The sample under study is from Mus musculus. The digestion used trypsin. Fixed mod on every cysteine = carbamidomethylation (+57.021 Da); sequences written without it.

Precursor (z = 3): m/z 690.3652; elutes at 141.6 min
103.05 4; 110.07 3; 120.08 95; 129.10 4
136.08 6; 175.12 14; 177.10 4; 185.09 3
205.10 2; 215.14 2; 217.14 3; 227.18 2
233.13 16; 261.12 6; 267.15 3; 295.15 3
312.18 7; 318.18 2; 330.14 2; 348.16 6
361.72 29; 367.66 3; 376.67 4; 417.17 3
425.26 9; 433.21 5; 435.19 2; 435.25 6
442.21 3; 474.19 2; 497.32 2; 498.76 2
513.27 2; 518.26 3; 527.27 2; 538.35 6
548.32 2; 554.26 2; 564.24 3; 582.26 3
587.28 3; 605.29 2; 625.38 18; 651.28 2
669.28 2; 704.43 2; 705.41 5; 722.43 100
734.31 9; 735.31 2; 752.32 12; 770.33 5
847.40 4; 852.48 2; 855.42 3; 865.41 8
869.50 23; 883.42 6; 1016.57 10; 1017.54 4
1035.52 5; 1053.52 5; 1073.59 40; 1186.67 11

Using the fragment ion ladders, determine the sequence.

Precursor neutral mass is 2068.074 Da (m/z 690.3652, charge state 3+).

y fragments, read from the C-terminus, starting with one water and one proton (19.018):
y1 175.12: +156.10 = R
y2 312.18: +137.06 = H
y3 425.26: +113.08 = L/I
y4 538.35: +113.09 = L/I
y5 625.38: +87.03 = S
y6 722.43: +97.05 = P
y7 869.50: +147.07 = F
y8 1016.57: +147.07 = F
y9 1073.59: +57.02 = G
y10 1186.67: +113.08 = L/I
The last y ion falls 882.41 short of MH+, which corresponds to an unread stretch

b-ion series, N-terminus onward, starting at 1.007 (a proton):
b2 261.12: +260.11 = maybe L/I + M(+15.99), or P + Y; order not shown
b3 348.16: +87.04 = S
b4 435.19: +87.03 = S
b5 582.26: +147.07 = F
b6 669.28: +87.02 = S
b7 770.33: +101.05 = T
b8 883.42: +113.09 = L/I
b10 1053.52: +170.10 = maybe A + V, or G + L/I; order not shown

Reading, N- to C-terminus: [gap 260.11]SSFSTLLGFFPSLLHR (unresolved stretches are given as masses). I and L are not distinguished.

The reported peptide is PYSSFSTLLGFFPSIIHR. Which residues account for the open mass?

PY accounts for the 260.11 gap (calc. 260.116).
Whole peptide: calculated 2068.078 Da, measured 2068.074.

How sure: secure, 99%
Fragment ions: {"110.07": "H immonium", "120.08": "F immonium", "136.08": "Y immonium", "175.12": "y1", "177.10": "internal GF-CO", "185.09": "internal PS", "205.10": "internal GF", "215.14": "internal TL", "227.18": "internal LL", "233.13": "a2", "261.12": "b2", "295.15": "y2-NH3", "312.18": "y2", "318.18": "internal LGF", "330.14": "b3-H2O", "348.16": "b3", "361.72": "y6 2+", "417.17": "b4-H2O", "425.26": "y3", "435.19": "b4", "435.25": "y7 2+", "538.35": "y4", "548.32": "internal PSIIH", "554.26": "a5", "564.24": "b5-H2O", "582.26": "b5", "625.38": "y5", "651.28": "b6-H2O", "669.28": "b6", "704.43": "y6-H2O", "705.41": "y6-NH3", "722.43": "y6", "752.32": "b7-H2O", "770.33": "b7", "852.48": "y7-NH3", "855.42": "a8", "865.41": "b8-H2O", "869.50": "y7", "883.42": "b8", "1016.57": "y8", "1035.52": "b10-H2O", "1053.52": "b10", "1073.59": "y9", "1186.67": "y10"}